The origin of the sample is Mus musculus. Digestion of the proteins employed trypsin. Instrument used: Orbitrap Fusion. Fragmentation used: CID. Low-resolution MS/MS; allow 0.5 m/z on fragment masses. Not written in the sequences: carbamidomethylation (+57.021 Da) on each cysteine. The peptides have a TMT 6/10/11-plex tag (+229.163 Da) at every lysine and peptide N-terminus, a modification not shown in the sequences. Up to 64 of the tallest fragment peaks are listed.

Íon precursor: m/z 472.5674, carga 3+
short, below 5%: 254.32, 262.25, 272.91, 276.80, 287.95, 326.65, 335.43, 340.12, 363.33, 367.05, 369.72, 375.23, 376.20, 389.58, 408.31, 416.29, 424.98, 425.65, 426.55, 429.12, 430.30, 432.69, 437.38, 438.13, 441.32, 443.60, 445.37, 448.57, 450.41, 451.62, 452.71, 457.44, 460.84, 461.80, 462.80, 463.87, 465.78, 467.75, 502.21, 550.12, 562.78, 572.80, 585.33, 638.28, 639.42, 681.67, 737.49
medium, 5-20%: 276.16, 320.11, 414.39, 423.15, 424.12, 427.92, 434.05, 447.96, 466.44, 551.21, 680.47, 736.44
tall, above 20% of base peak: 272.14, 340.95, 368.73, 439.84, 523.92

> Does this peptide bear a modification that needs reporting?
The answer is yes: phosphorylation on S8.

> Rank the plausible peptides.
AIHEPAES(+79.97)PR 0.99

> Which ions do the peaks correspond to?
272.14 = y2; 340.95 = b4²⁺; 368.73 = y6²⁺; 414.39 = b2; 439.84 = precursor-H3PO4³⁺; 523.92 = b8-H3PO4²⁺; 680.47 = b4; 736.44 = y6; 737.49 = y6 isotope

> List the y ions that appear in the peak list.
y2 and y6.